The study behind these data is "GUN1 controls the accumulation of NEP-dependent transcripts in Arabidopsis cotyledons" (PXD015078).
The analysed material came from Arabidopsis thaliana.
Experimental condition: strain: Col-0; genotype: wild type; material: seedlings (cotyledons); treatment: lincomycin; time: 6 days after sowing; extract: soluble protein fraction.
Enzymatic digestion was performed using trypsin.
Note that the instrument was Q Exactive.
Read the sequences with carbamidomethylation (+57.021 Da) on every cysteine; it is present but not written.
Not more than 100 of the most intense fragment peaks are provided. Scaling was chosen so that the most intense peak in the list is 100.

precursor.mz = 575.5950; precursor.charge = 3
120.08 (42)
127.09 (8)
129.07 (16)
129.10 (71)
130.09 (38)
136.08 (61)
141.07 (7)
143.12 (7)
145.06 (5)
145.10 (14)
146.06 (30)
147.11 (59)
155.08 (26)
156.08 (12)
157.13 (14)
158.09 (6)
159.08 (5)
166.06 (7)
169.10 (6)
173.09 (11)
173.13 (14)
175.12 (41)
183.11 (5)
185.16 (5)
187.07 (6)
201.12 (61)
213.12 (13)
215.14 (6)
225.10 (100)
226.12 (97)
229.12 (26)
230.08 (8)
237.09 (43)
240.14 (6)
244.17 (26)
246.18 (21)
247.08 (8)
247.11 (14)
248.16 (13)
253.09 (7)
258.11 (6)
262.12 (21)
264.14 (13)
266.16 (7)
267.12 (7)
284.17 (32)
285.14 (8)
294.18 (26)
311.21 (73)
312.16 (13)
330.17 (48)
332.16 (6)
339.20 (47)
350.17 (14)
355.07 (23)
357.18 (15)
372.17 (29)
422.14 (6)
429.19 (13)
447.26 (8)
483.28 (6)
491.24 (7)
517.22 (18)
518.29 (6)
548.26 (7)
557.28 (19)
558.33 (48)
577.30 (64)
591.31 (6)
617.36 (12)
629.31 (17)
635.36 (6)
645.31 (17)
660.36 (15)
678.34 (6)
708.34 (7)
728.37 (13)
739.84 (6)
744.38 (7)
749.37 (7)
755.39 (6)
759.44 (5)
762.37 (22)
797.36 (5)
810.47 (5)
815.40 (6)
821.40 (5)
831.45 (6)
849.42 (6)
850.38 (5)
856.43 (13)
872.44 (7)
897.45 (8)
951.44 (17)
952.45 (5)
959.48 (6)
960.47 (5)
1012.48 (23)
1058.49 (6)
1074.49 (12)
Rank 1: VEQYMDSGAVDM(ox)VHK, medium, 70% / VEQYM(ox)DSGAVDMVHK, very low, 25%
The fragments leave the site open.
Precursor neutral mass: 1723.763 Da
Peak assignments for the first candidate:
y1 147.11
y2 284.17
y5 645.31
y6 744.38
y7 815.40
y8 872.44
y10 1074.49
b2 229.12
b3 357.18
y1-H2O 129.10
y1-NH3 130.09
y2-H2O 266.16
a2 201.12
Imm-Y 136.08